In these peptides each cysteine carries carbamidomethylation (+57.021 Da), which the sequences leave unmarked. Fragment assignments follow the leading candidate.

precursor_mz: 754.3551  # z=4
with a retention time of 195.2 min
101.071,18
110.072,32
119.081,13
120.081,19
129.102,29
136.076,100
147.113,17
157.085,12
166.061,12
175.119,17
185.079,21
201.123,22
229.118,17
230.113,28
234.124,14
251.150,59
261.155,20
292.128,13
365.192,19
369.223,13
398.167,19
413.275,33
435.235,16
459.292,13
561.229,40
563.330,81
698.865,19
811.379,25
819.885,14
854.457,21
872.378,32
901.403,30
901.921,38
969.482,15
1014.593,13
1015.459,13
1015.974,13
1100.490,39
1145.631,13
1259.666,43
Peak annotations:
* 147.113 = y1
* 563.330 = y4
* 854.457 = y6
* 969.482 = y7
* 819.885 = y13^2
* 1015.459 = y16^2
* 561.229 = b5
* 872.378 = b8
* 1100.490 = b10
* 129.102 = y1-H2O
* 811.379 = y13-NH3^2
* 201.123 = internal-DL-CO
* 229.118 = internal-DL
* 292.128 = internal-YQ
* 398.167 = internal-PGQD
* 101.071 = immonium Q
* 110.072 = immonium H
* 136.076 = immonium Y
Peptide call: YPGQDPVDLDIYQSSHMVDYQPYRK
Reliability: fairly high, 90%
Formula: C135H196N34O43S; Precursor error: -0.1 ppm; Explained intensity: 53%; Precursor neutral mass: 3013.391 Da; Order not shown by the fragments: Y1-D5, P6-D8, I11-Y12, Q13-V18, Y20-Q21, P22-R24

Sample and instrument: The sample originates from Homo sapiens. Conditions of this sample: material: ejaculated spermatozoa. The protein sample was treated with trypsin for digestion. Fragmentation technique: HCD.